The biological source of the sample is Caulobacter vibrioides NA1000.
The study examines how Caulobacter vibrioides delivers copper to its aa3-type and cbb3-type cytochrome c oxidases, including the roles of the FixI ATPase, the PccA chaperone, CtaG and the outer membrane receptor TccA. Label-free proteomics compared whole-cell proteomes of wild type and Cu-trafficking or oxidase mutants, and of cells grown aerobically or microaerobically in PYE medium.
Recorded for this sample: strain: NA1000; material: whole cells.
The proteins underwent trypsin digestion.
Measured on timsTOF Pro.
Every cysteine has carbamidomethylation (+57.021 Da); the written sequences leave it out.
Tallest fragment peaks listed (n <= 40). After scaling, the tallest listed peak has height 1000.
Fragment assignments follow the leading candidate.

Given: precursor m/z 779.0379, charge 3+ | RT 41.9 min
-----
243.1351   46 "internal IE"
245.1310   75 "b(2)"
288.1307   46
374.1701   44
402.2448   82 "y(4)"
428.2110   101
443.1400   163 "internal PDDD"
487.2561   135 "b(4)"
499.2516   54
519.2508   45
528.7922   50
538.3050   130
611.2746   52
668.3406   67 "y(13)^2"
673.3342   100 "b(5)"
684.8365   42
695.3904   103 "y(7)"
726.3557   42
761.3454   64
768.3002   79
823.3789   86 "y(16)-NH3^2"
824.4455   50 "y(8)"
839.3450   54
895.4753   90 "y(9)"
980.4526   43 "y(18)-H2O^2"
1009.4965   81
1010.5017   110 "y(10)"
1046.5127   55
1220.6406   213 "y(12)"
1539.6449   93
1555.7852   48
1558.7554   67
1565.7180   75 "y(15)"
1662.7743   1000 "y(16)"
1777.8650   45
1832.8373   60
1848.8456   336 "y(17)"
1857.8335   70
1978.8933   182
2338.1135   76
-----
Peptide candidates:
* LMIEWPDDDPLDAEGVHGVAR | almost certain, 99%
Modifications: none
Chemical formula: C102H155N27O34S
From protein: Ribonuclease, CafA family (CCNA_02426, A0A0H3C9R2)
Location: 33-53